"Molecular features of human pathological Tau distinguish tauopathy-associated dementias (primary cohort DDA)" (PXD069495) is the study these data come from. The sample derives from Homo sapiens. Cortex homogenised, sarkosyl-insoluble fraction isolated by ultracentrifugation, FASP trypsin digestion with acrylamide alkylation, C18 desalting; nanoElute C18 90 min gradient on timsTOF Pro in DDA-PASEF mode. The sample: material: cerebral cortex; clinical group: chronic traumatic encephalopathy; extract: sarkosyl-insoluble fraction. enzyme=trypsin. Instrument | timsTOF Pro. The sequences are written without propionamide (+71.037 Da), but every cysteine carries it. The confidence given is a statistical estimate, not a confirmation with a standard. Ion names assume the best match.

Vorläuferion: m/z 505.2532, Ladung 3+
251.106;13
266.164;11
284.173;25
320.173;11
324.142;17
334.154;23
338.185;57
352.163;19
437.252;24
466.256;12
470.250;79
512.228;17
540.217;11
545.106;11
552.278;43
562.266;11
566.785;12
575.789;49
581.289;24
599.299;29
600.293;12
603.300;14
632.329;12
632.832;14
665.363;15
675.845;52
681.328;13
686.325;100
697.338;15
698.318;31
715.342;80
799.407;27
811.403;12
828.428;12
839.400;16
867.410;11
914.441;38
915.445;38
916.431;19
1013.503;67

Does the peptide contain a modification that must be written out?
No, there is none to report.

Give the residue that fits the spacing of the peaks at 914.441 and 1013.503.
The separation is 99.062, consistent with valine (V) at residue mass 99.068.

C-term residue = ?
Lysine, K.

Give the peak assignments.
{"251.106": "b2", "266.164": "y2-H2O", "284.173": "y2", "320.173": "int. SLH-H2O", "338.185": "int. SLH", "352.163": "int. HVD", "437.252": "int. SLHV", "470.250": "y3", "540.217": "int. SEWH", "566.785": "y9-H2O++", "575.789": "y9++", "581.289": "y4-H2O", "599.299": "y4", "632.329": "y10++", "632.832": "y10++ iso1", "675.845": "y11++", "686.325": "y5", "697.338": "b6-H2O", "715.342": "b6", "799.407": "y6", "828.428": "b7", "914.441": "y7", "915.445": "b8", "1013.503": "y8"}

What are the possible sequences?
YSLHVDISEWHK, 99%